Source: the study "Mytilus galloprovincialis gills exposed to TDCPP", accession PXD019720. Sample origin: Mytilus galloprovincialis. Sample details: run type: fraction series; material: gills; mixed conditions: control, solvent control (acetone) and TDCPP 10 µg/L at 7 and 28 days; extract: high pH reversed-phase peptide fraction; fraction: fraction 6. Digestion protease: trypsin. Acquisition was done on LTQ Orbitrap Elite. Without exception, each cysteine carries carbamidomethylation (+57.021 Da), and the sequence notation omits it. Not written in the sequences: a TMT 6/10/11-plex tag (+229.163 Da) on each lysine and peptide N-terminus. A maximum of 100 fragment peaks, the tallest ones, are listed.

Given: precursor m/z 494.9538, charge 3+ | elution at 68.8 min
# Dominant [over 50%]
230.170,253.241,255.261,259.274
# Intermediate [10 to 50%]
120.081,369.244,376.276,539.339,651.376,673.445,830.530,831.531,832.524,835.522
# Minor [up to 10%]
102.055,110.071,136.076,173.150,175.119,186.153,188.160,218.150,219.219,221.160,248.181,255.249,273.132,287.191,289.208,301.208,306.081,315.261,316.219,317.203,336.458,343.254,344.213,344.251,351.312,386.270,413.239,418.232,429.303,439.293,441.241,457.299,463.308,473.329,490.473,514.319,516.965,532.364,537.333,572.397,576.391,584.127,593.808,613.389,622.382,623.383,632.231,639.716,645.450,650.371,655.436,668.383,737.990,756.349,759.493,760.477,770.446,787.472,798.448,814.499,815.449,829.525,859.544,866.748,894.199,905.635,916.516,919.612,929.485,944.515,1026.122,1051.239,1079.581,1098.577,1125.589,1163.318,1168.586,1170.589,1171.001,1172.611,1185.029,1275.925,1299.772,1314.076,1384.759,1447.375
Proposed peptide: RPANFEYK
Estimated probability: 99%
PTMs: only the fixed ones
Monoisotopic mass: 1481.8396 Da
Precursor mass error: -0.0 ppm
Backbone bonds with an ion: 6 of 7
From protein: NAD(P)H oxidase (H2O2-forming) (MGAL_10B003361, A0A8B6EV54)
Taxon: Mytilus galloprovincialis
Observed mass: 1481.840 Da
Interpreted peaks:
immonium E: 102.055
immonium F: 120.081
immonium Y: 136.076
intact tag: 230.170
y1: 376.276
b1: 386.270
b3-NH3: 537.333
y2: 539.339
y3-H2O: 650.371
b4-NH3: 651.376
y3: 668.383
b5-NH3: 798.448
y4: 815.449
a6: 916.516
y5: 929.485
b6: 944.515
y7-H2O: 1079.581